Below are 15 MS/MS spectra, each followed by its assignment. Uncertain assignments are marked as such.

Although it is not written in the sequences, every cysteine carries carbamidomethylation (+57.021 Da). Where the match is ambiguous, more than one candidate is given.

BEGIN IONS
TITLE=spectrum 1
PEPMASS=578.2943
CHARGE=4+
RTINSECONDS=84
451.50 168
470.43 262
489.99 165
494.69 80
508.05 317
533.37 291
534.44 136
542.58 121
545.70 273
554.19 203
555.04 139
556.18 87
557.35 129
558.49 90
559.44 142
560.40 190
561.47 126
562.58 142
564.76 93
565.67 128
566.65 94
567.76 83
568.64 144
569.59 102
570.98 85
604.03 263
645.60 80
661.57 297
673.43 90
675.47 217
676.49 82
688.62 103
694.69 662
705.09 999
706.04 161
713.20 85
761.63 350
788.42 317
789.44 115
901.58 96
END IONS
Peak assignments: 604.03 y12(2+), 661.57 y13(2+) +D, 705.09 y14(2+) +S, 761.63 y15(2+) +I, 508.05 y15(3+), 645.60 y19(3+), 675.47 b6, 788.42 b7 +L, 901.58 b8 +I, 694.69 y20(3+) or b13(2+), 676.49 b6+i, 789.44 b7+i
Proposed peptide: DLFEGLLISDVEGHPSPGVAEK at M+1
ID confidence: 0.90
Calculated monoisotopic mass: 2308.1587 Da
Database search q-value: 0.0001
Neutral mass: 2309.148 Da (M+1 peak)

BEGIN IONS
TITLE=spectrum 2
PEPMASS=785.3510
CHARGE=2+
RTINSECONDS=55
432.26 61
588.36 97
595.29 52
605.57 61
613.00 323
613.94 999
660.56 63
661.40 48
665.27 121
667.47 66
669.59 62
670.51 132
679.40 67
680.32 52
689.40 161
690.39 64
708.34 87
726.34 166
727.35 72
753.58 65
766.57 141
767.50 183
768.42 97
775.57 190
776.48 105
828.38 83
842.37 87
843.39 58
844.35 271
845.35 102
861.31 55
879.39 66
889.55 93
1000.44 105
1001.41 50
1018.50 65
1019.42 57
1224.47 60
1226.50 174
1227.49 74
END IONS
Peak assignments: none made
Proposed peptide: no confident match
Neutral mass: 1568.687 Da

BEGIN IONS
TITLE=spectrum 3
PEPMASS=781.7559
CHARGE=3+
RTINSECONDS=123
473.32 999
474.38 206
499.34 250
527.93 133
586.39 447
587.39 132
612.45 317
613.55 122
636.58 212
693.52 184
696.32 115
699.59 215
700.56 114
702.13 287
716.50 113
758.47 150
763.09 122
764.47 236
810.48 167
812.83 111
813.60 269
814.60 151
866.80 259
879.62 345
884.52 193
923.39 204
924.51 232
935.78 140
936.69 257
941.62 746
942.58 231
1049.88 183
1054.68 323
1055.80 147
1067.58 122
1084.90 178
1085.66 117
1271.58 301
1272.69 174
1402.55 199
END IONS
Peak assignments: 473.32 y4, 586.39 y5 +L, 813.60 y7 +NI, 884.52 y8 +A, 941.62 y9 +G, 1054.68 y10 +I, 527.93 y10(2+), 758.47 y14(2+), 866.80 y16(2+) +SE, 923.39 y17(2+) +L, 499.34 b4, 612.45 b5 +L, 702.13 b12(2+), 879.62 b16(2+), 1049.88 b19(2+) +LNI, 924.51 y9-NH3, 810.48 b7-H2O, 636.58 b11-H2O(2+), 474.38 y4+i, 587.39 y5+i, 613.55 b5+i, 814.60 y7+i, 942.58 y9+i, 1055.80 y10+i
Proposed peptide: (ac)-LTEILSETCSIIGANILNIAR
ID confidence: 0.70
Runners-up: something else [0.30]
Neutral mass: 2342.246 Da

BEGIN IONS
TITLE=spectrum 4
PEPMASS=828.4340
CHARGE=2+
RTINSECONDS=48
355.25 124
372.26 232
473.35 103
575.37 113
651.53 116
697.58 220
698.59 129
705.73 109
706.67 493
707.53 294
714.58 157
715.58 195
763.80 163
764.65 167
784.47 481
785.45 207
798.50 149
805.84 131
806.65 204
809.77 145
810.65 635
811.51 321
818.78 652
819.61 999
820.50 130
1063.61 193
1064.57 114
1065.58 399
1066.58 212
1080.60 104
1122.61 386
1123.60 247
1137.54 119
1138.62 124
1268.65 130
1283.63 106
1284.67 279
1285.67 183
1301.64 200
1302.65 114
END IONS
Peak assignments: 372.26 y4, 473.35 y5 +T, 784.47 y8 +SSH, 1138.62 y12, 1301.64 y13 +Y, 651.53 y13(2+), 715.58 y14(2+) +Q, 355.25 b3 +LLQ, 575.37 b5 +YG, 1284.67 b12, 1063.61 y11-H2O, 1283.63 y13-H2O, 819.61 parent-H2O(2+), 785.45 y8+i, 1285.67 b12+i, 1302.65 y13+i
Proposed peptide: LLQYGP(ox)ALSSHTPAGK
ID confidence: 0.60
Runners-up: something else [0.40]
Neutral mass: 1654.853 Da

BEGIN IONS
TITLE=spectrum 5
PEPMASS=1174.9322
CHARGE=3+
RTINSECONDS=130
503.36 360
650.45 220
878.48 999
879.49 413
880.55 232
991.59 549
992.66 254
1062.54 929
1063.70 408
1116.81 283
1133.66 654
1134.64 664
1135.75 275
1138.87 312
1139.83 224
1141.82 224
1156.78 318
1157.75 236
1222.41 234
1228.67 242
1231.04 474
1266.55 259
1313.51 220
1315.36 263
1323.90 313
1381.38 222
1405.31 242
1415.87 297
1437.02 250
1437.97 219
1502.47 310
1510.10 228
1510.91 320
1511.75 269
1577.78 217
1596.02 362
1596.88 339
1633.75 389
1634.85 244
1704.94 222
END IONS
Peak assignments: 503.36 y5, 650.45 y6 +F, 878.48 y8 +DL, 991.59 y9 +I, 1062.54 y10 +A, 1133.66 y11 +A, 1633.75 y17, 1704.94 y18 +A, 1138.87 b24(2+), 1231.04 b26(2+) +LA, 1266.55 b27(2+) +A, 1437.02 b30(2+) +IDL, 1510.91 b31(2+) +F, 1596.02 b33(2+) +GI, 1228.67 y12-H2O, 1222.41 b26-H2O(2+), 879.49 y8+i, 992.66 y9+i, 1063.70 y10+i, 1634.85 y17+i
Proposed peptide: KGTEIVAN(deam)AIADSEAFSIAGGGDTLAAIDLFGIADK
ID confidence: 0.45
Runners-up: KGTEIVANAIADSEAFSIAGGGDTLAAIDLFGIADK at M+1 [0.15]; something else [0.40]
Neutral mass: 3521.775 Da

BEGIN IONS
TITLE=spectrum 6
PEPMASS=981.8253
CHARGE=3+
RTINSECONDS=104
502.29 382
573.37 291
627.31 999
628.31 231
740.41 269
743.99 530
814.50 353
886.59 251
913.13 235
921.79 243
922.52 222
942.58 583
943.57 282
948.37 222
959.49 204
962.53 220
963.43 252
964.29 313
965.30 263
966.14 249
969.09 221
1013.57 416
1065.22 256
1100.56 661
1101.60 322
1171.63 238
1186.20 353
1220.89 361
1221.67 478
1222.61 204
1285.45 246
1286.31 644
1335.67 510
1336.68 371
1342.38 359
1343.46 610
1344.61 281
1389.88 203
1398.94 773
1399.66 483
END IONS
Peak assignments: 502.29 y4, 1342.38 b11, 964.29 b16(2+), 1065.22 b18(2+) +MA, 1100.56 b19(2+) +A, 1221.67 b21(2+) +EL, 1335.67 b23(2+) +LD
Proposed peptide: DLHCFKQQADVIISNR(cit)MAAELLDVR
ID confidence: 0.45
Runners-up: DLHCFKQ(deam)QADVIISNRMAAELLDVR [0.05]; DLHCFKQQ(deam)ADVIISNRMAAELLDVR [0.05]; something else [0.45]
Neutral mass: 2942.454 Da

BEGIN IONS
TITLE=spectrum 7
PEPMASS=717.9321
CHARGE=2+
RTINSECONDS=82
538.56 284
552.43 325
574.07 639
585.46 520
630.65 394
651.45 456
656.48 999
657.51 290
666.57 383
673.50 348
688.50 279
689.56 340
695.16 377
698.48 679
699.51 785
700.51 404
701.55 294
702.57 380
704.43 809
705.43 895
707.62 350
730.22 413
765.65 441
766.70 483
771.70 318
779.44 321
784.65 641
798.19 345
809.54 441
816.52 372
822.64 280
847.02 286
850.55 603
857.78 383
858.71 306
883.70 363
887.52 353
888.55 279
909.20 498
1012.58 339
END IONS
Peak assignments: 585.46 y5, 656.48 y6 +A, 784.65 y7 +Q, 883.70 y8 +V, 1012.58 y9 +E, 552.43 b5, 651.45 b6 +V, 779.44 b7 +Q, 850.55 b8 +A, 822.64 a8, 657.51 y6+i
Proposed peptide: (+26)-LGLIEVQAPILSR
ID confidence: 0.30
Runners-up: something else [0.70]
Neutral mass: 1433.850 Da

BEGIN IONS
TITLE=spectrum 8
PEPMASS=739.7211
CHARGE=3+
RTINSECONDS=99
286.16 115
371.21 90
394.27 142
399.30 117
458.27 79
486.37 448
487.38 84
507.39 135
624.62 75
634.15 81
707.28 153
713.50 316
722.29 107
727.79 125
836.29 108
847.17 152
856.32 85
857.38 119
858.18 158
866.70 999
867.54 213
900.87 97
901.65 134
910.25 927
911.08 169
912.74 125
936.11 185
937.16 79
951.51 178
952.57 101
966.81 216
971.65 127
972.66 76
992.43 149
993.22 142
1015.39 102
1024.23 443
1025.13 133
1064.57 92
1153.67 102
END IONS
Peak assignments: 394.27 y3 +GW(kyn)K, 507.39 y4 +I, 951.51 y8, 1064.57 y9 +I, 866.70 y15(2+), 910.25 y16(2+) +S, 966.81 y17(2+) +L, 1024.23 y18(2+) +D, 286.16 b3 +GLD, 399.30 b4 +L, 486.37 b5 +S, 1153.67 b11, 634.15 b12(2+) +I, 856.32 b16(2+), 912.74 b17(2+) +I, 847.17 b16-H2O(2+), 458.27 a5, 487.38 b5+i, 952.57 y8+i
Proposed peptide: GLDLSPTNELLIDESLIGW(kyn)K
ID confidence: 0.85
Runners-up: something else [0.15]
Calculated monoisotopic mass: 2216.1576 Da
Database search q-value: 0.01
Neutral mass: 2216.141 Da

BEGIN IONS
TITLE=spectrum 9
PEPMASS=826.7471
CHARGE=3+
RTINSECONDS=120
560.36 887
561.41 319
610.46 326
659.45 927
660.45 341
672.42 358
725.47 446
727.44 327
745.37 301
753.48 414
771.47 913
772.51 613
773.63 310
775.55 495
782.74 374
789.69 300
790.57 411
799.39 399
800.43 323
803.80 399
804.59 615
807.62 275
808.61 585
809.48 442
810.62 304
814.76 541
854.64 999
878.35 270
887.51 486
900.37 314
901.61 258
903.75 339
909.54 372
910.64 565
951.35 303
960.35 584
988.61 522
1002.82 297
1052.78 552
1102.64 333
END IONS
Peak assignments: 560.36 y5, 659.45 y6 +V, 772.51 y7 +I, 887.51 y8 +D, 988.61 y9 +T, 854.64 y16(2+), 672.42 b7, 771.47 b8 +V, 910.64 b18(2+), 1052.78 b21(2+) +VNA, 960.35 b19(2+) or y18(2+), 561.41 y5+i, 660.45 y6+i, 773.63 y7+i
Proposed peptide: VDTGSVLVESAGE(me)TMTDIVNAVTR
ID confidence: 0.30
Runners-up: VDTGSVLVE(me)SAGETMTDIVNAVTR [0.10]; something else [0.60]
Neutral mass: 2477.219 Da

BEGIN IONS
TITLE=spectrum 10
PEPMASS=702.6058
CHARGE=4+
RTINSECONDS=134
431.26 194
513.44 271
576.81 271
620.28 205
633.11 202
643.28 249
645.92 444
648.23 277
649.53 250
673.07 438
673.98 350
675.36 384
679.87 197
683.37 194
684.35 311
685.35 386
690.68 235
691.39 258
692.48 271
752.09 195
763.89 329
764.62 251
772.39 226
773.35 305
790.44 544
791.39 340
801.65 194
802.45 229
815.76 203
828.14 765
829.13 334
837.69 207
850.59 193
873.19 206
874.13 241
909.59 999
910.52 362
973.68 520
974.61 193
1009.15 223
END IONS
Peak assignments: 633.11 y11(2+), 690.68 y12(2+) +D, 763.89 y13(2+) +F, 828.14 y14(2+) +Q, 909.59 y15(2+) +Y, 973.68 y16(2+) +Q, 649.53 y16(3+), 620.28 b5, 691.39 b6 +A, 790.44 b7 +V, 874.13 b15(2+)
Proposed peptide: TQNFEAVAQYQFDFGLRPSIAYLK at M+1
ID confidence: 0.90
Calculated monoisotopic mass: 2805.4126 Da
Neutral mass: 2806.394 Da (M+1 peak)

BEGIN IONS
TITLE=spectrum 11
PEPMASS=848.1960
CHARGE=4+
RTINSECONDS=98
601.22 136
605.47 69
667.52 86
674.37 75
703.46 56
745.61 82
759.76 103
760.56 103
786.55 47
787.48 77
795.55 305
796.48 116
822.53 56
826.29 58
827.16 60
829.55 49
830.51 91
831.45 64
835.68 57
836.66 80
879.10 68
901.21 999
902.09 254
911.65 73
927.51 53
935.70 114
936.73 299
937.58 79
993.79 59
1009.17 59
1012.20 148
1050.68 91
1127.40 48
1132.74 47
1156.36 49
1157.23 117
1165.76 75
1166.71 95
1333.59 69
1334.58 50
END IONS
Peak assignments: 901.21 y18(2+), 601.22 y18(3+), 936.73 y19(2+) +A, 1050.68 y21(2+) +DI, 927.51 b9, 1127.40 b11 +SL, 795.55 b15(2+), 1012.20 b20-H2O(2+) or y30(3+)
Proposed peptide: N(deam)QLPSGSELSLYDIAPVTPGVAVDLSHIPTAVK
ID confidence: 0.45
Runners-up: NQ(deam)LPSGSELSLYDIAPVTPGVAVDLSHIPTAVK [0.35]; something else [0.20]
Neutral mass: 3388.755 Da

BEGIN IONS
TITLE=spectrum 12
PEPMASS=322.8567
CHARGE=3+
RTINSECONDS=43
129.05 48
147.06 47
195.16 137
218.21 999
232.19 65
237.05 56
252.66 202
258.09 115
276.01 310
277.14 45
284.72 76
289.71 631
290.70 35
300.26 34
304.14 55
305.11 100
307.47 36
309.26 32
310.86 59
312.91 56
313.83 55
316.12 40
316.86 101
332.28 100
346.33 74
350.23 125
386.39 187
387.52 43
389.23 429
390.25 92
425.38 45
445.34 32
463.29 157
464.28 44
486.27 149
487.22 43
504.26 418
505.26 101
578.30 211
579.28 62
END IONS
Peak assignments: 147.06 y1 +K, 276.01 y2 +E, 389.23 y3 +L, 195.16 y3(2+), 504.26 y4 +N(deam), 252.66 y4(2+), 309.26 y5(2+) +I, 237.05 b2 +VH, 350.23 b3 +I, 463.29 b4 +I, 232.19 b4(2+), 578.30 b5 +N(deam), 289.71 b5(2+), 346.33 b6(2+) +L, 129.05 y1-H2O, 258.09 y2-H2O, 486.27 y4-H2O, 332.28 b3-H2O, 316.86 parent-H2O(3+), 390.25 y3+i, 464.28 b4+i, 505.26 y4+i, 579.28 b5+i
Proposed peptide: VHIIN(deam)LEK
ID confidence: 0.99
Calculated monoisotopic mass: 965.5546 Da
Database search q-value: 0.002
Neutral mass: 965.548 Da

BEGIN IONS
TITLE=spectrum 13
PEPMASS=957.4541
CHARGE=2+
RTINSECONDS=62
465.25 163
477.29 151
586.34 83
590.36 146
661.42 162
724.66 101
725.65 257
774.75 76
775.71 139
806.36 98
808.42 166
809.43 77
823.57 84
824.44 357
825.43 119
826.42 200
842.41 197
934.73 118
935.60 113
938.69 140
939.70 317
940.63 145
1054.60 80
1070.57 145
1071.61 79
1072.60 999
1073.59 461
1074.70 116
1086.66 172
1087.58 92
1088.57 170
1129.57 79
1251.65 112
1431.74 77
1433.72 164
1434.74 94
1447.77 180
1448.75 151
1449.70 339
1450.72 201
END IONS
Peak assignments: 477.29 y5, 590.36 y6 +L, 661.42 y7 +A, 1088.57 y11, 1251.65 y12 +Y, 1449.70 y14 +PT, 725.65 y14(2+), 465.25 b4, 826.42 b7 +PTY, 1070.57 y11-H2O, 1431.74 y14-H2O, 824.44 y16-H2O(2+), 808.42 b7-H2O, 1450.72 y14+i
Proposed peptide: TFDTPTYP(ox)NSLALSADGK
ID confidence: 0.60
Runners-up: TFDTP(ox)TYPNSLALSADGK [0.10]; something else [0.30]
Neutral mass: 1912.894 Da

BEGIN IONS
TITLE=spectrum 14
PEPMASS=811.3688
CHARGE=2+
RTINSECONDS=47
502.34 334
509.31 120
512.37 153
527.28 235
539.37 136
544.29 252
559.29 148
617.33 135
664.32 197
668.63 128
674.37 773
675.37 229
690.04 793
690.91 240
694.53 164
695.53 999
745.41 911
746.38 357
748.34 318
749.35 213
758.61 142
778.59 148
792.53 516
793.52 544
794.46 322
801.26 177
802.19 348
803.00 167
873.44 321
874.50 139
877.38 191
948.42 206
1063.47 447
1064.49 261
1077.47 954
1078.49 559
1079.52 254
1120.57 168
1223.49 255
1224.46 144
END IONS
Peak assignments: 502.34 y4, 617.33 y5 +D, 674.37 y6 +G, 745.41 y7 +A, 873.44 y8 +Q, 1063.47 y9 +W(kyn), 1223.49 y10 +C, 559.29 b5, 749.35 b6 +W(kyn), 877.38 b7 +Q, 948.42 b8 +A, 1120.57 b10 +GD, 802.19 parent-H2O(2+), 675.37 y6+i, 746.38 y7+i, 874.50 y8+i, 1064.49 y9+i, 1224.46 y10+i
Proposed peptide: IGDLCW(kyn)QAGDQQAR
ID confidence: 0.90
Calculated monoisotopic mass: 1620.7315 Da
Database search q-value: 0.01
Neutral mass: 1620.723 Da

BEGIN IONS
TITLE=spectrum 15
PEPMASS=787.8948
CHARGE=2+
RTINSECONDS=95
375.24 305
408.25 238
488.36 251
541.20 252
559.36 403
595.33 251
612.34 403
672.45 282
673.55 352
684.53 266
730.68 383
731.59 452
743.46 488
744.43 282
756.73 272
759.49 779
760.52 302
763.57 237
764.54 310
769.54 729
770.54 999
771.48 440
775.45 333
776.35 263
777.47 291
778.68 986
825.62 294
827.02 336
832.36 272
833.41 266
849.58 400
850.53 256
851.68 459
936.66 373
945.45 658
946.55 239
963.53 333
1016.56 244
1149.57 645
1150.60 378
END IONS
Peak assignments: 375.24 y3 +LSR, 488.36 y4 +L, 559.36 y5 +A, 777.47 y6 +W(diox), 963.53 y7 +W, 1149.57 y9 +DA, 541.20 b5, 612.34 b6 +A, 408.25 b4-H2O, 595.33 b6-NH3, 1016.56 y8-H2O or b8, 778.68 parent-H2O(2+), 1150.60 y9+i
Proposed peptide: NPTIDAWW(diox)ALLSR
ID confidence: 0.90
Calculated monoisotopic mass: 1573.7889 Da
Neutral mass: 1573.775 Da

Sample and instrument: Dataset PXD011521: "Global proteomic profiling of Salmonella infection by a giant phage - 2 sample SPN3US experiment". Enzyme: trypsin. Data acquired on LTQ Orbitrap Velos. Expect fragment mass errors of up to 0.5 m/z.